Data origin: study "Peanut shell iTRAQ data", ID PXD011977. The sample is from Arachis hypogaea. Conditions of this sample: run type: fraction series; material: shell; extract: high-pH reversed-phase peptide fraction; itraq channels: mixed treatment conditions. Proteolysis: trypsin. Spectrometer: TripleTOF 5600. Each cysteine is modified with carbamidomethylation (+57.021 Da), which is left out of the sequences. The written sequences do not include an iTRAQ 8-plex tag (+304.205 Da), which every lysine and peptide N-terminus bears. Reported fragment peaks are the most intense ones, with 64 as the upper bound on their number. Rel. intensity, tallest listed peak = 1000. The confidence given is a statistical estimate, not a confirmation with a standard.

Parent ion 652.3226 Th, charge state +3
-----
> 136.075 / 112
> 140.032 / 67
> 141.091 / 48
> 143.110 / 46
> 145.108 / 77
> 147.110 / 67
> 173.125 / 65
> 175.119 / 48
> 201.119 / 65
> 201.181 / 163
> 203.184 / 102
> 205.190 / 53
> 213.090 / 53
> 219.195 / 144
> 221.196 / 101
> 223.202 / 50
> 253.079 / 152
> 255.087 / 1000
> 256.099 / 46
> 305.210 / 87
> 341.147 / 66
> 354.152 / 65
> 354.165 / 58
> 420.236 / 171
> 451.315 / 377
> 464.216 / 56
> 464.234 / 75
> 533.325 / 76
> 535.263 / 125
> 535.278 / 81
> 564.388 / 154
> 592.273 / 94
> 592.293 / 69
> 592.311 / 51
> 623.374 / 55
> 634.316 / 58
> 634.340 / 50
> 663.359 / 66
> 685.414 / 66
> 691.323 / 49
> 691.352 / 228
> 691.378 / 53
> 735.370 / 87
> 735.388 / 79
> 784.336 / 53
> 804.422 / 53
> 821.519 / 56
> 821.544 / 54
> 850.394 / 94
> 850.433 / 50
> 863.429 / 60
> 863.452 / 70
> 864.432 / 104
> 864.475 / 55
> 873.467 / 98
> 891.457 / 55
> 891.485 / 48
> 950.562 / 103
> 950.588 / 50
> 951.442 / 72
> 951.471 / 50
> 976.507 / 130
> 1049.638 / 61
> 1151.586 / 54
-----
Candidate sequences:
#1 DN[+0.9840]GVISITDTGIGMTR	99%
Modified residues: deamidation on N2 | Error: -26.8 ppm | Explained intensity: 23% | Backbone bonds with an ion: 12 of 15 | From protein: Uncharacterized protein (Ahy_B07g088881, A0A444YFP3) | Protein positions: 153-168 | Organism: Arachis hypogaea
Annotation: 175.119 = y1; 305.210 = whole tag; 420.236 = b1; 464.234 = y4; 535.263 = b2; 592.293 = b3; 634.340 = y6; 663.359 = a4; 691.352 = b4; 735.388 = y7; 804.422 = b5; 850.394 = y8; 873.467 = b6-H2O; 891.485 = b6; 951.442 = y9; 1151.586 = y11